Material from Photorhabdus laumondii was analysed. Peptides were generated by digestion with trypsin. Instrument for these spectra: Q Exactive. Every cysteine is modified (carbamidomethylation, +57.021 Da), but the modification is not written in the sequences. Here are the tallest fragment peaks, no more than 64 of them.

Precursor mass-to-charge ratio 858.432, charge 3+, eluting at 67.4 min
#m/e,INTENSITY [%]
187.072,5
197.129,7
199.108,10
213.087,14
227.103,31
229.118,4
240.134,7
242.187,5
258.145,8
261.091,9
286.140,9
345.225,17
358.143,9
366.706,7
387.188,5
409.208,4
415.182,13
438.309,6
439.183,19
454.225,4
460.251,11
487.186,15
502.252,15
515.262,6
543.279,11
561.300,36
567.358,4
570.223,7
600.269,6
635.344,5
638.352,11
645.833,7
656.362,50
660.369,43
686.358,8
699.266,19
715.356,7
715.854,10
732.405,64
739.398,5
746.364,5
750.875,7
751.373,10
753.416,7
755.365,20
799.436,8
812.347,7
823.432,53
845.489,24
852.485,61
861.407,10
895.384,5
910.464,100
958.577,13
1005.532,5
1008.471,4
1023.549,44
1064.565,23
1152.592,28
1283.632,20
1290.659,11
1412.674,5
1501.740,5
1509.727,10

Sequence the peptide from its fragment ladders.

Neutral precursor mass: 2572.274 Da, from m/z 858.432 at charge 3+.

y ions read from the C-terminal end; the starting point is water plus a proton (19.018):
y(n) 345.225: +326.207 = an unread stretch
y(n) 460.251: +115.026 = D
y(n) 561.300: +101.049 = T
y(n) 660.369: +99.069 = V
y(n) 823.432: +163.063 = Y
y(n) 910.464: +87.032 = S
y(n) 1023.549: +113.085 = L/I
y(n) 1152.592: +129.043 = E
y(n) 1283.632: +131.040 = M
y(n) 1412.674: +129.042 = E
y(n) 1509.727: +97.053 = P
MH+ minus the last y ion: 1063.55 = an unread stretch

From the N-terminus, the b series, with one proton (1.007) as its origin:
b(n) 187.072: +186.065 = a gap consistent with W, or A + D, or E + G
b(n) 286.140: +99.068 = V
b(n) 415.182: +129.042 = E
b(n) 543.279: +128.097 = K
b(n) 656.362: +113.083 = L/I
b(n) 753.416: +97.054 = P
b(n) 852.485: +99.069 = V
b(n) 1064.565: +212.080 = a gap consistent with D + P
b(n) 1290.659: +226.094 = a gap consistent with E + P

Putting the steps together: <186.065>VEKLPV<212.080>PEMELSYVTD<326.207>. This is not a full sequence. Leu and Ile weigh the same, so both are written L.

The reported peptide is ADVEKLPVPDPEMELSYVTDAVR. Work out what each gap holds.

186.065 Da is AD, whose residues add up to 186.064.
212.080 Da is PD, whose residues add up to 212.080.
326.207 Da is AVR, whose residues add up to 326.207.
The peptide's calculated mass is 2572.273 Da.

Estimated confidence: very high, 99%
Annotated peaks: 187.072 = b2 | 197.129 = internal-PV | 199.108 = internal-PE-CO | 213.087 = internal-PD | 227.103 = internal-PE | 229.118 = internal-VE | 258.145 = a3 | 261.091 = internal-EM | 286.140 = b3 | 345.225 = y3 | 358.143 = internal-PEM | 387.188 = a4 | 409.208 = internal-PVPD | 415.182 = b4 | 438.309 = internal-KLPV | 439.183 = internal-PDPE | 460.251 = y4 | 487.186 = internal-PEME | 543.279 = b5 | 561.300 = y5 | 570.223 = internal-PDPEM | 600.269 = internal-PEMEL | 638.352 = b6-H2O | 645.833 = b12 2+ | 656.362 = b6 | 660.369 = y6 | 699.266 = internal-PDPEME | 746.364 = y13-H2O 2+ | 753.416 = b7 | 755.365 = y13 2+ | 823.432 = y7 | 852.485 = b8 | 861.407 = y15 2+ | 910.464 = y8 | 1005.532 = y9-H2O | 1023.549 = y9 | 1064.565 = b10 | 1152.592 = y10 | 1283.632 = y11 | 1290.659 = b12 | 1412.674 = y12 | 1509.727 = y13
Another precursor seems to contribute: IKPLSQANADEFDALIIPGGFGVAK (3+), giving 242.187 = b2 | 635.344 = y7 | 732.405 = y8 | 845.489 = y9 | 958.577 = y10